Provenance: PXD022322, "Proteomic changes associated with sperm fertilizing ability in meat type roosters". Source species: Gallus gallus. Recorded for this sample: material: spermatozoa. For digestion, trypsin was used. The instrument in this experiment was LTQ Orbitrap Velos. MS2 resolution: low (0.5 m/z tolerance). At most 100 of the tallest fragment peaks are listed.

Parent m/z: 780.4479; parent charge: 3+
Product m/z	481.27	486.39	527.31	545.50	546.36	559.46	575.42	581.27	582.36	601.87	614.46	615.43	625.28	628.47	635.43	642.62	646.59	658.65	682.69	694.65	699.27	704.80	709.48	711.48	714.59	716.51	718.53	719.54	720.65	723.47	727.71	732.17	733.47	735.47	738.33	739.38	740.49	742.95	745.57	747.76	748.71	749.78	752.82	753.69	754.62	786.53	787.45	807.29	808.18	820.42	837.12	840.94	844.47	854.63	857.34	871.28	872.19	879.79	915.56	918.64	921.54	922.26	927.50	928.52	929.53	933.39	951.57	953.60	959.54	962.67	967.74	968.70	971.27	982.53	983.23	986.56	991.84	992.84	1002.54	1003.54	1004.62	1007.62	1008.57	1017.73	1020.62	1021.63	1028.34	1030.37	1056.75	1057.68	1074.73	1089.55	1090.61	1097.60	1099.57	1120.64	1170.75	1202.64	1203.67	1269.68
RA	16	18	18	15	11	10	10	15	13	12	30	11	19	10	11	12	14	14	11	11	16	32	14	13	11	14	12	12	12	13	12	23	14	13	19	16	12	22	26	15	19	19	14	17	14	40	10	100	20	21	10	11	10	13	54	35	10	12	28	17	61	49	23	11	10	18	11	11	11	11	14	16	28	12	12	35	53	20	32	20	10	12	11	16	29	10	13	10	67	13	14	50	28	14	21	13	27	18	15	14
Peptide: QVGNVTKPTVIISSEGDKVVIR [99%]
PTMs: none | Taxon: Gallus gallus
Explained peaks:
- 481.27: b(5)-NH3
- 486.39: y(4)
- 581.27: b(6)-H2O or y(16)^3+
- 601.87: y(11)^2+
- 614.46: y(5)
- 615.43: y(5) iso1
- 658.65: y(12)^2+
- 704.80: y(20)^3+
- 711.48: y(6)-H2O
- 786.53: y(7)
- 787.45: y(7) iso1
- 807.29: y(15)^2+
- 871.28: y(16)^2+
- 915.56: y(8)
- 921.54: y(17)^2+
- 927.50: b(18)^2+
- 971.27: y(18)^2+
- 1002.54: y(9)
- 1003.54: y(9) iso1
- 1007.62: b(10)-NH3
- 1028.34: y(19)^2+
- 1056.75: y(20)^2+
- 1089.55: y(10)
- 1090.61: y(10) iso1
- 1202.64: y(11)
- 1203.67: y(11) iso1